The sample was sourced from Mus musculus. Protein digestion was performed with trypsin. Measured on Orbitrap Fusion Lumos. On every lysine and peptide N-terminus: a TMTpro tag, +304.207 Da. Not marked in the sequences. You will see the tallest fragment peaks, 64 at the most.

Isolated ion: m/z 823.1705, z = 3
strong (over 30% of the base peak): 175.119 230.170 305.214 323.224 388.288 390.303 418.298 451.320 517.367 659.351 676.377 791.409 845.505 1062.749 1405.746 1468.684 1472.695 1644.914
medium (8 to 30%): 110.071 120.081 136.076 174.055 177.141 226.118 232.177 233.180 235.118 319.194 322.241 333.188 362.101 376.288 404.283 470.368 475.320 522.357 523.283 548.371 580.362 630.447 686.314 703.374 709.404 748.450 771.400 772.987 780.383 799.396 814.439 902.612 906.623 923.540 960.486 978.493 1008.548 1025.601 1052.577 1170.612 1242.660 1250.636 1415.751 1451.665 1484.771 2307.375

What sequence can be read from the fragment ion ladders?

The precursor m/z of 823.1705 at charge 3+ translates to a neutral mass of 2466.490 Da.

From the C-terminus, the y series, with water plus one proton (19.018) as its origin:
y1 451.320: +432.302 = K(+304.21)
y2 580.362: +129.042 = E
y3 709.404: +129.042 = E
y5 923.540: +214.136 = tentatively L/I + T, order unknown
y6 1052.577: +129.037 = E
y 1405.746: +353.169 = a gap, left open
From the last y ion to the intact peptide (MH+): 1061.75 = a gap, left open

Here is the b series, read from the N-terminus and starting from a proton (1.007):
b1 418.298: +417.291 = L/I with the terminal +304.21
b2 517.367: +99.069 = V
b3 630.447: +113.080 = L/I
b4 1062.749: +432.302 = K(+304.21)

What the steps support is LVLK[353.169 Da]E[214.136 Da]EEK; they leave the rest open. Mass does not tell L from I, so L stands for either.

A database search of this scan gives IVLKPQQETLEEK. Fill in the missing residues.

353.169 Da is PQQ, whose residues add up to 353.170.
214.136 Da is TL, whose residues add up to 214.132.
Peptide mass: 2466.488 Da (calculated).

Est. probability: 99%
What each peak is: cleaved tag 305.214 | a1 390.303 | b1 418.298 | y1 451.320 | b2 517.367 | y2 580.362 | b3 630.447 | y9^2 703.374 | y3 709.404 | b8^2 772.987 | y5 923.540 | y12^2 1025.601 | y6 1052.577 | b4 1062.749 | y9 1405.746